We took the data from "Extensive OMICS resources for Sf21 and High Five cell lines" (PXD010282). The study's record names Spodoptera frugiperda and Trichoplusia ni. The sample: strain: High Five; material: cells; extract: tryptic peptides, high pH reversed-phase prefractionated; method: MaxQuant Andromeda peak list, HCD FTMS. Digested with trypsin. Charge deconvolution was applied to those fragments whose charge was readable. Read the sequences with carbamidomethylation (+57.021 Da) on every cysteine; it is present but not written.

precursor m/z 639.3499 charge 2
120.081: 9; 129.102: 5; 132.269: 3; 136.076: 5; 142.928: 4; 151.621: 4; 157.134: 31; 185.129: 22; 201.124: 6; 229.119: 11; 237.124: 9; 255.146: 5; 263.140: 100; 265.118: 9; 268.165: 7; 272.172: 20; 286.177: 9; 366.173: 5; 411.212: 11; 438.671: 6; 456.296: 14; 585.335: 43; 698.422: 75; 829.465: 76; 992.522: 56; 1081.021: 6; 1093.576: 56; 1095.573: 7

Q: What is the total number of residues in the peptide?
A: 11 amino acid residues.

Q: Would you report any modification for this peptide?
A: No.

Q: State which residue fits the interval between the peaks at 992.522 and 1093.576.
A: The gap is 101.054, which matches threonine (T), residue mass 101.048.

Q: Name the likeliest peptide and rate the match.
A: ALTYMLEALPR (0.99)

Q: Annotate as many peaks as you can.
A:
- 272.172: y2
- 456.296: y4
- 585.335: y5
- 698.422: y6
- 829.465: y7
- 992.522: y8
- 1093.576: y9
- 185.129: b2
- 286.177: b3
- 255.146: y2-NH3
- 268.165: b3-H2O
- 157.134: a2
- 237.124: internal-TY-CO
- 265.118: internal-TY
- 136.076: Y immonium